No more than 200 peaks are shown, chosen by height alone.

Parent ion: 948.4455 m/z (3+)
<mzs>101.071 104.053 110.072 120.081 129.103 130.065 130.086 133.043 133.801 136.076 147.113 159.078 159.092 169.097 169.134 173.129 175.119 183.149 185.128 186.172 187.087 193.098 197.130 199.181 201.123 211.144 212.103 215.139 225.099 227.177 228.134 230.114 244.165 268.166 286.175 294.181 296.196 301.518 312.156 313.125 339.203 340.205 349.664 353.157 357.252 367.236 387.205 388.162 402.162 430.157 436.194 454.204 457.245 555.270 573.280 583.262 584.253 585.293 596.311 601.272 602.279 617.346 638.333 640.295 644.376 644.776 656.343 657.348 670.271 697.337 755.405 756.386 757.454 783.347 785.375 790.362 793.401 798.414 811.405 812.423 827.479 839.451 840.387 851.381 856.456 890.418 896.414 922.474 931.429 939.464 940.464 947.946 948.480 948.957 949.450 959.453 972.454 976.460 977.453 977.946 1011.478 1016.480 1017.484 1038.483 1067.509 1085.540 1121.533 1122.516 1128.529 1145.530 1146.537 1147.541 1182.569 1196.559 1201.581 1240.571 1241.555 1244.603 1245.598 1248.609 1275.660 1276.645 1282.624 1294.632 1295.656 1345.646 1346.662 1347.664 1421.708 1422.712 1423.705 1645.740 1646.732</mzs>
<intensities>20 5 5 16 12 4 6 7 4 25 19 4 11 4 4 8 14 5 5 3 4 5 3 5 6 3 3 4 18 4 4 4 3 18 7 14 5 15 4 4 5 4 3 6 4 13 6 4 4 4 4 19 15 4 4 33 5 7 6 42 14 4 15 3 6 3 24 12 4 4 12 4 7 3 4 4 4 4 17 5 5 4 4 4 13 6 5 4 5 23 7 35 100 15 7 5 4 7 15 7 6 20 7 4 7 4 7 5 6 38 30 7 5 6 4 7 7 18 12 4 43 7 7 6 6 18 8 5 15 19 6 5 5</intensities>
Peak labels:
| m/z | ion |
|---|---|
| 601.27 | b5 |
| 1145.53 | y9 |
| 583.26 | b5-H2O |
| 1146.54 | y9 13C |
| 136.08 | Y immonium |
| 656.34 | y5 |
| 939.46 | b8 |
| 101.07 | Q immonium |
| 1016.48 | y8 |
| 147.11 | y1 |
| 454.20 | b4 |
| 225.10 | b2 |
| 811.41 | b7 |
| 120.08 | F immonium |
| 457.25 | y3 |
| 602.28 | b5 13C |
| 294.18 | y2 |
| 856.46 | y7 |
| 657.35 | y5 13C |
| 755.41 | y6 |
| 129.10 | y1-H2O |
| 173.13 | TV-CO internal |
| 940.46 | b8 13C |
| 133.04 | C(cam) immonium |
| 1017.48 | y8 13C |
| 585.29 | y4 |
| 1147.54 | y9 13C2 |
| 353.16 | b3 |
| 1295.66 | b11 |
| 130.09 | y1-NH3 |
| 201.12 | TV internal |
| 110.07 | H immonium |
| 584.25 | b5-NH3 |
| 183.15 | PL-CO internal |
| 104.05 | M immonium |
| 339.20 | PLQ internal |
| 230.11 | QT internal |
| 793.40 | b7-H2O |
| 573.28 | y9^2 |
| 436.19 | b4-H2O |
| 349.66 | b6^2 |
| 211.14 | PL internal |
| 212.10 | QT-H2O internal |
Likeliest peptide: SHQTFPLQLENGQAM[Oxidation]EC[Carbamidomethyl]TVAQYFK
Confidence: firm
Modified residues: oxidation on M15 and carbamidomethylation on C17
Theoretical neutral mass: 2842.3055 Da
Bonds covered: 17 of 23
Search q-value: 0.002
Order not shown by the fragments: S1-H2, L9-N11, G12-M15

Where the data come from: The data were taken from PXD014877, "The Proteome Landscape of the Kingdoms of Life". Conditions of this sample: organism: Gallus gallus; fraction: high-pH fraction 7. Peptides were produced with trypsin as the protease. Spectra were recorded on Q Exactive using HCD fragmentation.